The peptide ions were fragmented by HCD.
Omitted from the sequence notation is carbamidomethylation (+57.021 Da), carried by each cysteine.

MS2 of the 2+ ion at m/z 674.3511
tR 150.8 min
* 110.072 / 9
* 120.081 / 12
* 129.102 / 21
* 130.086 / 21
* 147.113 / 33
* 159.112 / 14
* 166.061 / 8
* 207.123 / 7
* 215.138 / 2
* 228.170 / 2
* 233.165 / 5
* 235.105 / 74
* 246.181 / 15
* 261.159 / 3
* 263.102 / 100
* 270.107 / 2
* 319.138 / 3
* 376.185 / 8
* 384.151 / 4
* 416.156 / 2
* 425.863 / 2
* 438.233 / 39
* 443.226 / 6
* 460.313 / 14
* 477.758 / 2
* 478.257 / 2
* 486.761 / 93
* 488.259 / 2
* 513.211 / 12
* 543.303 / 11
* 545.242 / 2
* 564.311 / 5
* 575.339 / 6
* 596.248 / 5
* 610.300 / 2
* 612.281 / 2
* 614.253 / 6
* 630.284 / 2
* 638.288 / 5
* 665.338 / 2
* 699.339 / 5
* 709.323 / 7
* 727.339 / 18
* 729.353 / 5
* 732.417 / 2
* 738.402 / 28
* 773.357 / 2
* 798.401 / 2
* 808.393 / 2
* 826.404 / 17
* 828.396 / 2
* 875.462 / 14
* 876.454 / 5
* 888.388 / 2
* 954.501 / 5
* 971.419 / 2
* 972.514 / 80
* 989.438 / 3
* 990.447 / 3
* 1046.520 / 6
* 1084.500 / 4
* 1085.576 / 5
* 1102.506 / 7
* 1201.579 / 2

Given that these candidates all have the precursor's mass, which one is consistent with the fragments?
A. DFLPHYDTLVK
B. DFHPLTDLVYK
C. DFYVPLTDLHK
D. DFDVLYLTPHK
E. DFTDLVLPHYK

Candidate A: DFLPHYDTLVK. In terms of matched b and y ions, the counts are 17 for A, 6 for B, 4 for C, 4 for D and 4 for E.

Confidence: very high
Peak annotations: 263.102 b2, 486.761 y8²⁺, 972.514 y8, 235.105 a2, 438.233 y7²⁺, 147.113 y1, 738.402 y6, 129.102 y1-H2O, 130.086 y1-NH3, 727.339 PHYDTL internal, 246.181 y2, 460.313 y4, 875.462 y7, 513.211 PHYD internal, 120.081 imm. F, 543.303 y9²⁺, 110.072 imm. H, 376.185 b3, 575.339 y5, 614.253 PHYDT internal, 954.501 y8-H2O, 233.165 FL-CO internal, 1084.500 b9-H2O, 261.159 FL internal, 989.438 b8, 888.388 b7, 1201.579 b10, 610.300 b5, 971.419 b8-H2O, 773.357 b6, 665.338 prec-H2O²⁺, 228.170 y2-H2O, 416.156 HYD internal, 215.138 TL internal, 477.758 y8-H2O²⁺